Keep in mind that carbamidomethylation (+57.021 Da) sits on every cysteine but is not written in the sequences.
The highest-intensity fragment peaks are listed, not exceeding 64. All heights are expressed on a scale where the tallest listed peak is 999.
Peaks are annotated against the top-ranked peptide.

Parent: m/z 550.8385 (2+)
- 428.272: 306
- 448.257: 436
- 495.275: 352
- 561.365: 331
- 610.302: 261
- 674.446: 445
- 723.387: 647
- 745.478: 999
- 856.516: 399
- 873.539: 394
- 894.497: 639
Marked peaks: 561.365 (y5) | 674.446 (y6) | 745.478 (y7) | 873.539 (y8) | 856.516 (y8-NH3) | 428.272 (y8-H2O^2)
Suggested sequence: GGLQALITSIK - 0.90
Molecular formula: C49H89N13O15 | Theoretical neutral mass: 1099.6601 Da | Precursor error: +2.1 ppm | Share of listed intensity explained: 55% | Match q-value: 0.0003 | Neutral mass: 1099.662 Da | Residues whose order the peaks leave open: G1-L3, I7-K11

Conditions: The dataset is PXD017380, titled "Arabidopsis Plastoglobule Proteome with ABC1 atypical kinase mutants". Sample organism: Arabidopsis thaliana. The sample: strain: Col-0; time: 2.5 weeks growth; medium: soil, 16 hour photoperiod. The protease used was trypsin. MS used: Q Exactive.